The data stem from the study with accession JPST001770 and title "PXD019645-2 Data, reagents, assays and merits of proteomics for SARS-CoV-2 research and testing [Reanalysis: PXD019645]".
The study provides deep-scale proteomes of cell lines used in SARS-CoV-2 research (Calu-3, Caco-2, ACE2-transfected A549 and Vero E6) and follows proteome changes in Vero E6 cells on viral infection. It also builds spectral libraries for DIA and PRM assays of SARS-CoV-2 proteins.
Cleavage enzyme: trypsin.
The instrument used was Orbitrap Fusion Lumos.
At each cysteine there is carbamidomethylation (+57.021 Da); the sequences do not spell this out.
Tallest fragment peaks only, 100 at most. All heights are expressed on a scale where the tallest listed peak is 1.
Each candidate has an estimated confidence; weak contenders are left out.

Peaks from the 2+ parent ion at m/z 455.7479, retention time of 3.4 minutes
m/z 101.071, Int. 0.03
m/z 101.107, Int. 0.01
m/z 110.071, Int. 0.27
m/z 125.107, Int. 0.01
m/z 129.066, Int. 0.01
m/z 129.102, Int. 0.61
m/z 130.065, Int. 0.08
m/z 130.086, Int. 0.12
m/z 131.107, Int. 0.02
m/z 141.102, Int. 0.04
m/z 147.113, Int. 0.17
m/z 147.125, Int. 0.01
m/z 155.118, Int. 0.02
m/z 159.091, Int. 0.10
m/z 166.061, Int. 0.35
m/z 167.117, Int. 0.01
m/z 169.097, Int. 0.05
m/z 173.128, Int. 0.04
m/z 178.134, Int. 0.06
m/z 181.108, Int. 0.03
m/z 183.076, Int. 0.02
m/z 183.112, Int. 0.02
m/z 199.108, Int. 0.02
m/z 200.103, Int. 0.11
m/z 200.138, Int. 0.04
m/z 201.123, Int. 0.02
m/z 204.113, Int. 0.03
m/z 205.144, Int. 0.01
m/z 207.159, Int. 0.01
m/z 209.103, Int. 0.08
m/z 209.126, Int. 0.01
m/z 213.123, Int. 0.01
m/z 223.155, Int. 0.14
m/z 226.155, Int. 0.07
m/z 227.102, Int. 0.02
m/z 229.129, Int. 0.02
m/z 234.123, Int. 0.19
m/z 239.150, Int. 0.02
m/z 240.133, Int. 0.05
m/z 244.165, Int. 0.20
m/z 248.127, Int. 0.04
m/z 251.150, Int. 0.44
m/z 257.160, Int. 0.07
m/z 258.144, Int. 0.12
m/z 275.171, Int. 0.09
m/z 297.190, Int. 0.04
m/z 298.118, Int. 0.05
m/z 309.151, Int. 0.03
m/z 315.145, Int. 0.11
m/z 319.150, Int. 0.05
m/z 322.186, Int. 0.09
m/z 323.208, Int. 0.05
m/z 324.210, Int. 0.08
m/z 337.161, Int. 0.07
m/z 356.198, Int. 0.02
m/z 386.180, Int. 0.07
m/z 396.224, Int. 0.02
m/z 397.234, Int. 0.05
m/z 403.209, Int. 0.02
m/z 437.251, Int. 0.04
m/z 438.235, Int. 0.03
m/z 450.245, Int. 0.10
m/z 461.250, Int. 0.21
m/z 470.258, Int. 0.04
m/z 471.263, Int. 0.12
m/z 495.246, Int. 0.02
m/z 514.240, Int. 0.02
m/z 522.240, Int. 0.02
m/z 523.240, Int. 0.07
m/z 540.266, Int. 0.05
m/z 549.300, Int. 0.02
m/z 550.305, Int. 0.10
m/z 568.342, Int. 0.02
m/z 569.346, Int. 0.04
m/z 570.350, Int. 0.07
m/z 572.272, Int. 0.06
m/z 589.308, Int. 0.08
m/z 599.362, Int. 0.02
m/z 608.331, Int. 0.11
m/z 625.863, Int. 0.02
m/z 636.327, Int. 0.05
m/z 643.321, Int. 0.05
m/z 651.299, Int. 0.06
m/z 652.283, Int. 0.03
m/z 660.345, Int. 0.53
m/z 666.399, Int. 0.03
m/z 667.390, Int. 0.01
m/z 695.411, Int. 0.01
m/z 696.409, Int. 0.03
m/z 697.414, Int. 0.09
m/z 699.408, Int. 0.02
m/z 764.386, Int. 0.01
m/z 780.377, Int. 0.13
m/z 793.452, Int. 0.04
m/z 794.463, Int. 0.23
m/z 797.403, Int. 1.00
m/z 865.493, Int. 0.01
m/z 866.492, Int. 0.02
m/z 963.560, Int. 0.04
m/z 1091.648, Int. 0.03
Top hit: IHAQWQK, almost certain
PTMs: none; Elemental formula: C42H63N13O10; Monoisotopic mass: 909.4821 Da; Explained intensity: 61%; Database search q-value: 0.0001; Measured neutral mass: 909.481 Da; Order not shown by the fragments: none
Fragment ions: y(1) +K = 147.11; y(2) +Q = 275.17; y(3) +W = 461.25; y(4) +Q = 589.31; y(5) +A = 660.35; y(6) +H = 797.40; b(2) +IH = 251.15; b(3) +A = 322.19; b(4) +Q = 450.25; b(5) +W = 636.33; b(6) +Q = 764.39; y(1)-H2O = 129.10; y(1)-NH3 = 130.09; y(2)-H2O = 257.16; y(2)-NH3 = 258.14; y(5)-NH3 = 643.32; y(6)-NH3 = 780.38; a(2) = 223.16; a(5) = 608.33; internal HA-CO = 181.11; internal AQ = 200.10; internal HA = 209.10; internal QW = 315.15; internal HAQ = 337.16; internal AQW = 386.18; internal AQWQ = 514.24; internal HAQW = 523.24; Q immonium = 101.07; K immonium = 101.11; H immonium = 110.07; W immonium = 159.09